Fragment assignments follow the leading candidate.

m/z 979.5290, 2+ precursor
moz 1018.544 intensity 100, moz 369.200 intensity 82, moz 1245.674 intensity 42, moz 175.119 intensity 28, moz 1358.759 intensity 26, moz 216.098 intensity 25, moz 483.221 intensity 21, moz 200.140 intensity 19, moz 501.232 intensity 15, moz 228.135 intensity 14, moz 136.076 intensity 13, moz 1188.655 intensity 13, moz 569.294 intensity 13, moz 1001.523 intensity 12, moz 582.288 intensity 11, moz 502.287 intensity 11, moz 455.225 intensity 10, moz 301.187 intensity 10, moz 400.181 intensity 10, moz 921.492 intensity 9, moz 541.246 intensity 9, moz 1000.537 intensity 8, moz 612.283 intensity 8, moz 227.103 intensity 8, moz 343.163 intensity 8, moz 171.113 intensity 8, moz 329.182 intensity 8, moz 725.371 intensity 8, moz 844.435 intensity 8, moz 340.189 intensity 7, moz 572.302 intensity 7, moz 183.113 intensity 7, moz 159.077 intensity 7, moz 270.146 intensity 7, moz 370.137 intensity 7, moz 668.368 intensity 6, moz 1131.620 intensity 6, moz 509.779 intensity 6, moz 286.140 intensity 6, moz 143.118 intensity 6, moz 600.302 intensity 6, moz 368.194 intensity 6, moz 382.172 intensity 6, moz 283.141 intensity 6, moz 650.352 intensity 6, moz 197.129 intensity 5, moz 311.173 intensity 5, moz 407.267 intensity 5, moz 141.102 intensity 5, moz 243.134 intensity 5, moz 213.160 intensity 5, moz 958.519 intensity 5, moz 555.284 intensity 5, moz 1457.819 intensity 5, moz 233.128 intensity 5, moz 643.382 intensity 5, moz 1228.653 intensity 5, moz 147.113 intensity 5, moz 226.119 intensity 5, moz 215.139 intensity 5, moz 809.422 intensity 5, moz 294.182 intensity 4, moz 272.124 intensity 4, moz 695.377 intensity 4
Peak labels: y(1) = 175.119, y(3) = 369.200, y(5) = 541.246, y(6) = 612.283, y(7) = 725.371, y(9) = 921.492, y(10) = 1018.544, y(10)++ = 509.779, y(11) = 1131.620, y(12) = 1188.655, y(13) = 1245.674, y(14) = 1358.759, y(15) = 1457.819, b(2) = 159.077, b(3) = 216.098, b(4) = 329.182, b(6) = 501.232, b(7) = 600.302, y(10)-NH3 = 1001.523, y(13)-NH3 = 1228.653, b(4)-H2O = 311.173, b(5)-H2O = 368.194, b(6)-H2O = 483.221, b(7)-H2O = 582.288, b(8)-H2O = 695.377, b(10)-H2O = 809.422, a(4) = 301.187, a(7) = 572.302, internal-GL-CO = 143.118, internal-GL = 171.113, internal-PV = 197.129, internal-VL = 213.160, internal-GGL = 228.135, internal-GDV = 272.124, internal-LGD = 286.140, internal-PPV = 294.182, internal-GLGD = 343.163, internal-LPPV = 407.267
Call: TGGLGDVLGGLPPVLAGN(deam)GHR (99%)
Modifications: deamidation on N18
Theoretical neutral mass: 1957.0381 Da
Precursor error: +2.7 ppm
Intensity explained: 74%
Backbone bonds with an ion: 15 of 20
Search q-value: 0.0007

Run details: The digest was prepared with trypsin. Peptide fragmentation: HCD.